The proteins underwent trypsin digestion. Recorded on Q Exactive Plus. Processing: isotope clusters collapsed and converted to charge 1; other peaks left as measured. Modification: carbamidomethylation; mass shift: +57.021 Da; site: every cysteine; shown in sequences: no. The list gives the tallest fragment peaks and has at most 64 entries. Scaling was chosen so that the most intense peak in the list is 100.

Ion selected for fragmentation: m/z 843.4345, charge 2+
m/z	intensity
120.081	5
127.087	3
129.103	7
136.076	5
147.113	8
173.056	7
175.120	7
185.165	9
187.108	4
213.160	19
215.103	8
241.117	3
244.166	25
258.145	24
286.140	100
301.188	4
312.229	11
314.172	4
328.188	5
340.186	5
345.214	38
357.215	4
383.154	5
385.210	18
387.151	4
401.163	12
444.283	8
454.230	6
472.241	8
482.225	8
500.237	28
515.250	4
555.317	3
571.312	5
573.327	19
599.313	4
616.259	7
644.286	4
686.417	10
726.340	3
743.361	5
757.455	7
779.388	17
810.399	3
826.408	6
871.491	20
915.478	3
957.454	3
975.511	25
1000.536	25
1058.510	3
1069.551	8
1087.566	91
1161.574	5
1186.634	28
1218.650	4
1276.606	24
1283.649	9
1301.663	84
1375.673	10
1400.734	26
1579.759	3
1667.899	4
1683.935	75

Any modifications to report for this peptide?
The answer is no.

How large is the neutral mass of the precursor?
Neutral mass: 1684.854 Da; formula: (m/z − 1.00728) × 2.

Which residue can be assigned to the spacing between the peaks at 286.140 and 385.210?
The observed gap, 99.070, agrees with the residue mass of valine (V), 99.068.

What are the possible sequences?
DGLVDVSENAIEVTPK - 99%

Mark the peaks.
- 129.103: y1-H2O
- 147.113: y1
- 173.056: b2
- 185.165: internal LV-CO
- 187.108: internal VS
- 213.160: internal LV
- 215.103: internal VD
- 244.166: y2
- 258.145: a3
- 286.140: b3
- 314.172: internal VDV
- 328.188: y3-NH3
- 345.214: y3
- 357.215: a4
- 385.210: b4
- 444.283: y4
- 472.241: a5
- 482.225: b5-H2O
- 500.237: b5
- 555.317: y5-H2O
- 573.327: y5
- 686.417: y6
- 757.455: y7
- 871.491: y8
- 1000.536: y9
- 1069.551: y10-H2O
- 1087.566: y10
- 1186.634: y11
- 1283.649: y12-H2O
- 1301.663: y12
- 1400.734: y13

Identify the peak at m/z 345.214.
The peak at m/z 345.214 belongs to y3, i.e. the last 3 residues (TPK), charge 1+.